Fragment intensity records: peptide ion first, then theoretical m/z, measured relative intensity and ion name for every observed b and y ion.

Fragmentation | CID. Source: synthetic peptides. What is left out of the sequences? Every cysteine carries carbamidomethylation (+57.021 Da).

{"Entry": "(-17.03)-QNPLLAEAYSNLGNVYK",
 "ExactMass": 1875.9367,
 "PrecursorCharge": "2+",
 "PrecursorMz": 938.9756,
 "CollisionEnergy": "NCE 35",
 "mass": [310.176, 323.135, 409.245, 436.219, 447.738, 523.287, 529.269, 549.303, 580.309, 620.340, 629.309, 664.828, 693.393, 721.370, 749.383, 807.436, 820.420, 826.438, 883.460, 894.468, 983.483, 1057.531, 1070.515, 1128.568, 1184.558, 1257.611, 1297.642, 1328.648, 1354.664, 1441.732, 1468.707, 1567.775, 1730.838],
 "abundance": [240, 120, 150, 420, 30, 270, 20, 629, 420, 460, 290, 30, 310, 70, 330, 519, 639, 529, 160, 999, 420, 539, 270, 500, 40, 500, 450, 360, 180, 90, 70, 500, 210],
 "assignment": ["y2", "b3", "y3", "b4", "y8++", "y4", "y9++", "b5", "y5", "b6", "y11++", "y12++", "y6", "y13++", "b7", "y7", "b8", "y15++", "y16++", "y8", "b9", "y9", "b10", "y10", "b11", "y11", "b12", "y12", "b13", "y13", "b14", "b15", "b16"]}

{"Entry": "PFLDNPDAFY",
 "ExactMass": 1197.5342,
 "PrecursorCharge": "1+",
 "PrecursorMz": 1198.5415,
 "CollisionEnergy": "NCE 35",
 "mass": [358.213, 473.239, 587.282, 612.266, 684.335, 726.309, 799.362, 841.336, 870.399, 954.420, 1017.468, 1101.489],
 "abundance": [40, 519, 370, 280, 60, 200, 450, 10, 490, 80, 999, 20],
 "assignment": ["b3", "b4", "b5", "y5", "b6", "y6", "b7", "y7", "b8", "y8", "b9", "y9"]}

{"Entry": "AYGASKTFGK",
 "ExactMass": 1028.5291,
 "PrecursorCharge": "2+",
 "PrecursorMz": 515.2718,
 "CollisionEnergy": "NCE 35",
 "mass": [204.134, 235.108, 292.129, 334.192, 351.203, 363.166, 369.711, 398.222, 442.219, 450.198, 452.250, 479.753, 578.293, 580.345, 667.377, 679.341, 738.414, 795.436, 826.409, 883.431],
 "abundance": [31, 177, 177, 31, 42, 42, 31, 999, 10, 21, 135, 552, 21, 62, 343, 31, 125, 989, 52, 52],
 "assignment": ["y2", "b2", "b3", "y6++", "y3", "b4", "y7++", "y8++", "b9++", "b5", "y4", "y9++", "b6", "y5", "y6", "b7", "y7", "y8", "b8", "b9"]}

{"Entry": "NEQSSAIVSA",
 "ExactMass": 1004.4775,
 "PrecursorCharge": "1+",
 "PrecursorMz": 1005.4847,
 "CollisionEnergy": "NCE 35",
 "mass": [372.151, 459.183, 546.215, 547.309, 617.253, 634.341, 730.337, 762.399, 829.405, 891.442, 916.437],
 "abundance": [20, 30, 10, 10, 170, 20, 679, 30, 999, 20, 759],
 "assignment": ["b3", "b4", "b5", "y6", "b6", "y7", "b7", "y8", "b8", "y9", "b9"]}

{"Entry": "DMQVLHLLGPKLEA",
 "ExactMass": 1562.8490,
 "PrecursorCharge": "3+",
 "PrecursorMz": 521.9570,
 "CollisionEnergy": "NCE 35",
 "mass": [219.098, 247.075, 279.168, 307.679, 362.676, 364.221, 375.133, 419.218, 420.763, 460.277, 474.202, 475.760, 489.293, 504.271, 545.835, 557.329, 587.286, 595.369, 614.351, 616.845, 659.398, 673.387, 724.345, 724.918, 727.435, 737.908, 837.429, 840.519, 950.513, 1007.534],
 "abundance": [190, 120, 70, 50, 30, 20, 100, 80, 20, 20, 100, 440, 220, 470, 460, 320, 70, 410, 749, 40, 999, 50, 50, 40, 50, 450, 160, 20, 40, 30],
 "assignment": ["y2", "b2", "y5++", "y6++", "b6++", "y7++", "b3", "b7++", "y8++", "y4", "b4", "b8++", "y9++", "b9++", "y10++", "y5", "b5", "y11++", "y6", "b11++", "y12++", "b12++", "b6", "y13++", "y7", "b13++", "b7", "y8", "b8", "b9"]}

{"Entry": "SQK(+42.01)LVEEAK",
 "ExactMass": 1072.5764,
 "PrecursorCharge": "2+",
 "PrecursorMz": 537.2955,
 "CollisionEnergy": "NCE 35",
 "mass": [216.098, 218.150, 347.193, 386.203, 429.750, 464.243, 476.235, 493.779, 499.287, 575.304, 598.356, 688.388, 727.398, 856.441, 858.493, 927.478],
 "abundance": [230, 100, 100, 390, 120, 10, 390, 70, 190, 410, 160, 589, 80, 90, 999, 80],
 "assignment": ["b2", "y2", "y3", "b3", "y7++", "b8++", "y4", "y8++", "b4", "y5", "b5", "y6", "b6", "b7", "y7", "b8"]}

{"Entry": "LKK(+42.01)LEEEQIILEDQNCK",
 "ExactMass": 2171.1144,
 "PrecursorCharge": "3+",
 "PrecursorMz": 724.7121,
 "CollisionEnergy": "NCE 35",
 "mass": [242.186, 275.126, 307.143, 397.161, 412.292, 421.186, 453.703, 456.755, 510.245, 520.785, 525.376, 549.245, 566.787, 577.327, 630.816, 633.869, 654.419, 664.272, 690.411, 695.338, 754.932, 759.859, 783.461, 793.315, 812.446, 824.380, 876.475, 880.922, 906.399, 912.504, 933.496, 965.975, 1013.512, 1019.483, 1040.562, 1132.567, 1153.646, 1266.730, 1379.814],
 "abundance": [30, 10, 70, 20, 30, 210, 140, 10, 130, 130, 50, 140, 60, 420, 20, 659, 70, 589, 430, 10, 460, 20, 60, 999, 120, 30, 420, 20, 869, 80, 250, 20, 370, 400, 100, 40, 200, 120, 20],
 "assignment": ["b2", "y4++", "y2", "y6++", "b3", "y3", "y7++", "b7++", "y8++", "b8++", "b4", "y4", "y9++", "b9++", "y10++", "b10++", "b5", "y5", "b11++", "y11++", "b12++", "y12++", "b6", "y6", "b13++", "y13++", "b14++", "y14++", "y7", "b7", "b15++", "y15++", "b16++", "y8", "b8", "y9", "b9", "b10", "b11"]}

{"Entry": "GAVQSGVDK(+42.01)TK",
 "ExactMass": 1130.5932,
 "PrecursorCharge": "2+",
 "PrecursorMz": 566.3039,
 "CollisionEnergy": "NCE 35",
 "mass": [228.134, 248.160, 356.193, 418.266, 443.225, 452.740, 493.251, 500.246, 502.275, 533.293, 537.793, 599.315, 632.361, 689.383, 714.342, 776.415, 884.447, 904.473, 985.495, 1003.542],
 "abundance": [280, 120, 160, 120, 430, 440, 160, 90, 639, 490, 40, 210, 180, 659, 80, 999, 190, 330, 130, 30],
 "assignment": ["b3", "y2", "b4", "y3", "b5", "y8++", "b10++", "b6", "y9++", "y4", "y10++", "b7", "y5", "y6", "b8", "y7", "b9", "y8", "b10", "y9"]}

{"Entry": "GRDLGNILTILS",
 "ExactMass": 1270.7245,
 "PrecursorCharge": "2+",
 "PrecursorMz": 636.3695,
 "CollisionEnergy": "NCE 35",
 "mass": [219.134, 332.218, 363.698, 420.240, 433.266, 442.241, 470.764, 499.262, 527.306, 546.350, 583.848, 607.859, 613.305, 659.434, 726.389, 773.477, 830.498, 839.473, 940.521, 1053.605],
 "abundance": [80, 40, 20, 10, 50, 30, 60, 30, 849, 100, 999, 819, 80, 10, 120, 10, 40, 180, 170, 480],
 "assignment": ["y2", "y3", "b7++", "b8++", "y4", "b4", "b9++", "b5", "b10++", "y5", "b11++", "y11++", "b6", "y6", "b7", "y7", "y8", "b8", "b9", "b10"]}

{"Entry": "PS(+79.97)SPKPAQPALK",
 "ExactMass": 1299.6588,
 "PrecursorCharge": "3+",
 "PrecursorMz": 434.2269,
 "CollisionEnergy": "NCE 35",
 "mass": [130.602, 147.113, 214.647, 260.197, 265.058, 289.123, 331.234, 337.649, 352.090, 362.721, 373.168, 426.769, 428.287, 449.143, 475.295, 485.723, 518.811, 521.242, 556.345, 577.238, 577.784, 602.310, 627.382, 724.435, 873.387],
 "abundance": [60, 100, 40, 70, 80, 170, 30, 70, 40, 999, 90, 60, 490, 20, 110, 30, 240, 210, 80, 110, 220, 60, 120, 470, 30],
 "assignment": ["y2++", "y1", "y4++", "y2", "b2", "b5++", "y3", "b6++", "b3", "y7++", "b7++", "y8++", "y4", "b4", "y9++", "b9++", "y10++", "b10++", "y5", "b5", "b11++", "y11++", "y6", "y7", "b8"]}